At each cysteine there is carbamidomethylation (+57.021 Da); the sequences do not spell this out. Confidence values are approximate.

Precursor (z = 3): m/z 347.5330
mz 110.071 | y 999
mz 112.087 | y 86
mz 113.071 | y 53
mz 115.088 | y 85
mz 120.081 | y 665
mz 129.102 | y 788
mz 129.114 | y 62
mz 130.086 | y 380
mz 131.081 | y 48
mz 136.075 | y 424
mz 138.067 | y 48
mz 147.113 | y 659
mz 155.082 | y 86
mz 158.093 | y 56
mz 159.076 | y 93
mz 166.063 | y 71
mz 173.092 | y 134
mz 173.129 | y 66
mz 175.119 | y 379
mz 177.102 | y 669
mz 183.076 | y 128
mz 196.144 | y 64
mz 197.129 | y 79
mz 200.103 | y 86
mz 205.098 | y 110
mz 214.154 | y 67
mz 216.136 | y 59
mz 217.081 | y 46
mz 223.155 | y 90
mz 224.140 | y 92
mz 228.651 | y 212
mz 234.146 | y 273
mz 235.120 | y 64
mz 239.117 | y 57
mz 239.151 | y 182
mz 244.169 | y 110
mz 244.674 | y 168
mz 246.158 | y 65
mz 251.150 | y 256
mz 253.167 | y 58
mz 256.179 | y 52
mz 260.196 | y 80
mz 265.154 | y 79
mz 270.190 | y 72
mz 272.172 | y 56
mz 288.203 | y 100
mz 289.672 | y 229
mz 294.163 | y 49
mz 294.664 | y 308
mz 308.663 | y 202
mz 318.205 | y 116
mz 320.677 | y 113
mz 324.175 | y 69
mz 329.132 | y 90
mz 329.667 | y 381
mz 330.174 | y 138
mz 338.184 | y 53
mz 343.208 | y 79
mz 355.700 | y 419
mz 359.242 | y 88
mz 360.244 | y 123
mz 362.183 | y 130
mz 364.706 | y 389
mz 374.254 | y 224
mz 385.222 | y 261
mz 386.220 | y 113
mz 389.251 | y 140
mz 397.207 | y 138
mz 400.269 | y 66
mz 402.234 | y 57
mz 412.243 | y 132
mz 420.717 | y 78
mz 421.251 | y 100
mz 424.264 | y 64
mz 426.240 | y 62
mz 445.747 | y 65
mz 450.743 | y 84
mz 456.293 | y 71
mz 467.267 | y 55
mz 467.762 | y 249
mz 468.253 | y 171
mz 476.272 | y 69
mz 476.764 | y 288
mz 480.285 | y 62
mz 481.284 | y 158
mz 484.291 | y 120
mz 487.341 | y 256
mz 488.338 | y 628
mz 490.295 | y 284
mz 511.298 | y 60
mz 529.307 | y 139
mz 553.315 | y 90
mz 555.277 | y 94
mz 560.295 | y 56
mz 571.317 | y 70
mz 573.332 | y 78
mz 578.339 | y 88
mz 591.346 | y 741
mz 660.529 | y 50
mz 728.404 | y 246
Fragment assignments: immonium H (110.071) | immonium R-NH3 (112.087) | immonium R (129.114) | y_1-NH3+ (158.093) | y_1+ (175.119) | b_2-NH3+ (183.076) | b_2+ (200.103) | y_2+ (288.203) | y_6-H2O++ (355.700) | y_6++ (364.706) | y_3+ (389.251) | y_7-H2O++ (412.243) | y_7++ (421.251) | y_8-H2O++ (476.272) | y_8-NH3++ (476.764) | y_4+ (490.295) | y_5-H2O+ (573.332) | y_5+ (591.346) | y_6+ (728.404)
ID: AQLHTTTLR
P(correct): 99%
PTMs: none
Elemental formula: C44H77N15O14
Calculated monoisotopic mass: 1039.5774 Da
Share of listed intensity explained: 28%
Bond coverage: 7 of 8
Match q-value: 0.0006
Protein match: Fructosamine-3-kinase (Fn3k, Q9ER35)
Protein positions: 7-15
Species: Mus musculus
Observed mass: 1039.577 Da

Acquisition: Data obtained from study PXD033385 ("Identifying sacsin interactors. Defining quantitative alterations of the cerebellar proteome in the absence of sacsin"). Species in the dataset: Homo sapiens and Mus musculus. The sample: strain: C57BL/6; material: cerebellum; genotype: Sacs knockout; extract: whole tissue lysate (8 M urea); method: Orbitrap Exploris 480. Digest: trypsin. These are HCD spectra.